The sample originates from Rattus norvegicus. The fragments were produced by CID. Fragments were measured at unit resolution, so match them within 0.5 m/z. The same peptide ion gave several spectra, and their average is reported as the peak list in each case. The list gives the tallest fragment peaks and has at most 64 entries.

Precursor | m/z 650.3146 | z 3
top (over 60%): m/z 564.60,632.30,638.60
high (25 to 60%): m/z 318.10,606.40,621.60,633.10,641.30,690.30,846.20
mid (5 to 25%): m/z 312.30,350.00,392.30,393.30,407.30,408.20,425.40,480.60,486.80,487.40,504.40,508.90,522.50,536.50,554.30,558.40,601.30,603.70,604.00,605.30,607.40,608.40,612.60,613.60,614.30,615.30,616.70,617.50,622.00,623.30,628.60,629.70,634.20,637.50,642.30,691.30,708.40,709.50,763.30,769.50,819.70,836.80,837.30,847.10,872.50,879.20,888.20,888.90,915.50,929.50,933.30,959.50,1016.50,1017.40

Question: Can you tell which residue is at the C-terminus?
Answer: R = arginine.

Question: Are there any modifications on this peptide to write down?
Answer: The answer is no.

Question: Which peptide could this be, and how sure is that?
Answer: {"EEPRPVPQGSCQSELHR": "firm"}

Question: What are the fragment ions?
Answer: 312.30 -> y2, 407.30 -> y3-H2O, 408.20 -> y3-NH3, 425.40 -> y3, 486.80 -> b9-H2O 2+, 508.90 -> y9 2+, 554.30 -> y4, 564.60 -> y15 3+, 621.60 -> y11 2+, 623.30 -> y5-H2O, 641.30 -> y5, 642.30 -> y5 M+1, 708.40 -> b6, 709.50 -> b6 M+1, 769.50 -> y6, 819.70 -> b15 2+, 846.20 -> y15 2+, 872.50 -> y7, 888.20 -> b16 2+, 915.50 -> b8-H2O, 959.50 -> y8, 1016.50 -> y9, 1017.40 -> y9 M+1

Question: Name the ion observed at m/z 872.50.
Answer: The signal at m/z 872.50 is annotated y7: the last 7 residues (CQSELHR), charge 1+.

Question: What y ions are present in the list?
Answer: y2, y3, y4, y5, y6, y7, y8, y9, y11 and y15.

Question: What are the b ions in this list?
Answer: b6, b15 and b16.

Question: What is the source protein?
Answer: Insulin-like growth factor-binding protein 4 (Igfbp4, P21744), residues 160 to 176.